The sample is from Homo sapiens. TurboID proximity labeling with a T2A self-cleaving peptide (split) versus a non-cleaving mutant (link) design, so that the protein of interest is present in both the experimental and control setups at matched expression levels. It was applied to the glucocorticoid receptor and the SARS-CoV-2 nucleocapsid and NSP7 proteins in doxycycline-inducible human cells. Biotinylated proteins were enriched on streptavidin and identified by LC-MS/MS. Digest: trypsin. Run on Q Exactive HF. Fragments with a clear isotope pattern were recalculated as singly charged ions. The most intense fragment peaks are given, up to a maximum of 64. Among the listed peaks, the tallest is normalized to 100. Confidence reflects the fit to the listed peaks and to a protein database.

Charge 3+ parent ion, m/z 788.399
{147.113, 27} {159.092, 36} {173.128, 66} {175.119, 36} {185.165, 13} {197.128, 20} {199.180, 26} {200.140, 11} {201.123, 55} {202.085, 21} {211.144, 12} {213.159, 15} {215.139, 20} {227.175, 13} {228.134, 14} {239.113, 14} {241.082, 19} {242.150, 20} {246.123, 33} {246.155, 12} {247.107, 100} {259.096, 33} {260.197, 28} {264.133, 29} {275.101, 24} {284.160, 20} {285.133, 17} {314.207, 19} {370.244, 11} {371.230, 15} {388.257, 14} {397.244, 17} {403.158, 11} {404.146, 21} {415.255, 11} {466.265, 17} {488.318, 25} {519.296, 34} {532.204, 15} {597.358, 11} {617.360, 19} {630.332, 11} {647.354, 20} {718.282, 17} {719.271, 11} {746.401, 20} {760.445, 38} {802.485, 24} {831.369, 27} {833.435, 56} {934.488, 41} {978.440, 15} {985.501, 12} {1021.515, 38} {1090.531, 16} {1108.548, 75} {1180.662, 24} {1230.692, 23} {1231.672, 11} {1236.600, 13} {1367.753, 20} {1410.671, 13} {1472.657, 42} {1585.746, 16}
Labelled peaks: b11-H2O (1472.66) | y6 (760.45) | imm. W (159.09) | y4 (519.30) | a2 (264.13) | y2 (260.20) | y1 (147.11) | b6-H2O (831.37) | b2-NH3 (275.10) | y10 (1230.69) | b3-NH3 (404.15) | y5 (647.35) | y11 (1367.75) | b5-H2O (718.28) | b12-H2O (1585.75) | y3-NH3 (371.23) | b4-H2O (532.20) | b7-H2O (978.44) | y3 (388.26) | b3-H2O (403.16) | y3-H2O (370.24) | b5-NH3 (719.27) | y5-NH3 (630.33)
Interpretation: QYEEWLFHTQQLLQMQLK
Probability correct: 0.90
Other possibilities: none close
Elemental formula: C109H163N27O30S
Organism: Homo sapiens
Neutral mass: 2362.175 Da